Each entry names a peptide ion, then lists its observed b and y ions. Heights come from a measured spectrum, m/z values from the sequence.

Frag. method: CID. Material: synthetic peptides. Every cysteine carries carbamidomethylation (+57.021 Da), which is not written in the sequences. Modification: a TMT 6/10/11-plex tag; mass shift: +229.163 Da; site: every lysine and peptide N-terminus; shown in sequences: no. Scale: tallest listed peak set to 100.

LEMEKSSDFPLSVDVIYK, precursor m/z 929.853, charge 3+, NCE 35
343.254 2 b1+
376.276 7 y1+
472.297 3 b2+
539.339 15 y2+
545.323 3 b5++
588.839 3 b6++
603.337 1 b3+
632.355 5 b7++
652.423 12 y3+
689.868 100 b8++
732.380 4 b4+
751.492 15 y4+
763.402 24 b9++
806.445 3 y12++
811.929 7 b10++
866.518 16 y5+
868.471 19 b11++
911.987 11 b12++
965.587 5 y6+
1019.034 35 b14++
1028.590 4 y14++
1052.619 8 y7+
1068.569 18 b15++
1093.111 2 y15++
1125.111 11 b16++
1158.632 4 y16++
1165.703 3 y8+
1176.670 1 b6+
1206.642 4 b17++
1262.756 8 y9+
1263.702 10 b7+
1378.729 4 b8+
1409.824 14 y10+
1525.797 3 b9+

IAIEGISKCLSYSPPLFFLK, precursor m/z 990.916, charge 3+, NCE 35
343.254 8 b1+
376.276 12 y1+
414.291 10 b2+
489.360 10 y2+
527.375 7 b3+
545.847 16 y7++
635.910 5 b8++
636.428 18 y3+
656.418 14 b4+
670.894 4 y9++
713.440 8 b5+
714.410 2 y10++
715.926 16 b9++
772.468 25 b10++
783.497 14 y4+
815.984 36 b11++
826.524 9 b6+
896.581 6 y5+
897.515 30 b12++
913.556 4 b7+
941.031 100 b13++
993.633 6 y6+
1029.597 3 y13++
1038.084 2 b15++
1073.113 10 y14++
1090.686 72 y7+
1094.626 7 b16++
1129.655 4 y15++
1158.166 25 y16++
1168.160 10 b17++
1177.718 25 y8+
1222.687 15 y17++
1241.695 7 b18++
1270.813 3 b8+
1279.229 12 y18++
1298.237 5 b19++
1314.747 26 y19++
1340.782 9 y9+
1427.814 10 y10+
1540.898 3 y11+
1543.928 1 b10+
1630.960 1 b11+
1700.928 2 y12+
1794.024 2 b12+
1881.056 8 b13+

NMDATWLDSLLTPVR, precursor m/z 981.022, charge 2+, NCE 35
344.213 9 b1+
371.240 4 y3+
472.288 6 y4+
475.254 7 b2+
585.372 3 y5+
590.281 64 b3+
661.318 10 b4+
698.456 4 y6+
743.899 6 y13++
762.365 15 b5+
785.488 100 y7+
900.515 13 y8+
948.445 15 b6+
1013.599 11 y9+
1061.529 8 b7+
1176.556 65 b8+
1199.678 14 y10+
1263.588 4 b9+
1300.726 11 y11+
1371.763 51 y12+
1376.672 4 b10+
1486.790 8 y13+
1489.756 7 b11+
1590.803 5 b12+
1617.830 7 y14+
1786.925 2 b14+